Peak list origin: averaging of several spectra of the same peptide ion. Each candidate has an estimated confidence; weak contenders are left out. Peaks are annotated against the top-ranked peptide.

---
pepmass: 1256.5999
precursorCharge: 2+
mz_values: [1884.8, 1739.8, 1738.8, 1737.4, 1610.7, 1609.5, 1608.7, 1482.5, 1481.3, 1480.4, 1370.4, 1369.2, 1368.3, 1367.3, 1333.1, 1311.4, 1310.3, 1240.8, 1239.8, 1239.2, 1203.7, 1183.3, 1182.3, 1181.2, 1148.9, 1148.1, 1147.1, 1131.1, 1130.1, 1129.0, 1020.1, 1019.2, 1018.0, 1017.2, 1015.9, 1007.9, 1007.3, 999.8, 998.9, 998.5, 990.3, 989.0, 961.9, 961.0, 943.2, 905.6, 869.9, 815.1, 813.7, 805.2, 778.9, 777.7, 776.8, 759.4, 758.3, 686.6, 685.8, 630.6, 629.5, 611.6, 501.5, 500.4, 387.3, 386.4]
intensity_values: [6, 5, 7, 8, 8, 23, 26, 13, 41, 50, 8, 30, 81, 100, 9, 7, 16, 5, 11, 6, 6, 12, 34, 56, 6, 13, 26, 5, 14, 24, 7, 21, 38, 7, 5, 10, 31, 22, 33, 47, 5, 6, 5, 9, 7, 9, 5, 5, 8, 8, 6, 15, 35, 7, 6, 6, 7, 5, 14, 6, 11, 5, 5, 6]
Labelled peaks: b13++ (776.8), b7+ or b15-H2O++ (905.6), y7+ (813.7), b6-NH3+ (759.4), b10+ (1203.7), b6-H2O+ (758.3), y4+ (500.4)
Peptide candidates:
1. Q[-17.0265]NC[+57.0215]DQFEKLGEYGFQNALIVR, secure
Modifications: cyclisation to pyroglutamate on Q1 and carbamidomethylation on C3
Formula: C111H166N30O35S
Matched intensity: 7%
Cleavages seen: 4 of 20
Protein match: Albumin (ALB, P02769)
Residues: 413-433
Organism: Bos taurus
Order not shown by the fragments: Q1-G10, E11-G13, Q15-A17, L18-R21

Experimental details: Sample origin: Bos taurus. Fragmentation was carried out by CID. MS2 resolution: low (0.5 m/z tolerance).